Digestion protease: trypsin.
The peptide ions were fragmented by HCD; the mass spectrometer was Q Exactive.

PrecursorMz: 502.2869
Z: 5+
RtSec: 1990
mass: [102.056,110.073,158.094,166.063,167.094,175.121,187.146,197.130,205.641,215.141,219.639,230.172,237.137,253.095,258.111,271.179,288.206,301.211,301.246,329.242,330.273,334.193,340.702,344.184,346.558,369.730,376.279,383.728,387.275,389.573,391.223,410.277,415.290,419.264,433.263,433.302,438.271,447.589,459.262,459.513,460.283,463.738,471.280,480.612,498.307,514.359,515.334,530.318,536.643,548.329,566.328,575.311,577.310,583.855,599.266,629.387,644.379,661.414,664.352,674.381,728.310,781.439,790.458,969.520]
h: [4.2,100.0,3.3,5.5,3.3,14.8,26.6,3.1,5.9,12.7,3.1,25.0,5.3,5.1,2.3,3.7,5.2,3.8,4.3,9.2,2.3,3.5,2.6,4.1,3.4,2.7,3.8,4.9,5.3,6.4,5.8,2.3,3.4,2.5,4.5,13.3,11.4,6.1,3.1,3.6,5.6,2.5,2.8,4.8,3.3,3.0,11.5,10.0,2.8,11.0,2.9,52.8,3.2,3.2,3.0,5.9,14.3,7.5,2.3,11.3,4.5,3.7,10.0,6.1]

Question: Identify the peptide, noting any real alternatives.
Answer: (tmt)-VMDVHDGK(tmt)VVSTHEQVLR - confident

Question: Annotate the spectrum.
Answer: 175.12 y(1) | 288.21 y(2) | 387.28 y(3) | 515.33 y(4) | 644.38 y(5) | 781.44 y(6) | 391.22 y(6)++ | 969.52 y(8) | 566.33 y(13)+++ | 329.24 b(1) | 460.28 b(2) | 575.31 b(3) | 674.38 b(4) | 463.74 b(6)++ | 447.59 b(8)+++ | 480.61 b(9)+++ | 158.09 y(1)-NH3 | 271.18 y(2)-NH3 | 498.31 y(4)-NH3 | 301.25 a(1) | 237.14 internal VH | 253.10 internal HD | 258.11 internal EQ | 415.29 internal GK(tmt) | 514.36 internal GK(tmt)V | 530.32 internal DGK(tmt) | 629.39 internal DGK(tmt)V | 102.06 imm E | 110.07 imm H | 230.17 cleaved tag

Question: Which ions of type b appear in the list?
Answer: b1, b2, b3, b4, b6, b8 and b9.

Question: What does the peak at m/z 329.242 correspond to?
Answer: The annotation at m/z 329.242 is b(1), which stands for the first residue (V), charge 1+.

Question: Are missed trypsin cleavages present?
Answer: 1 (after K8).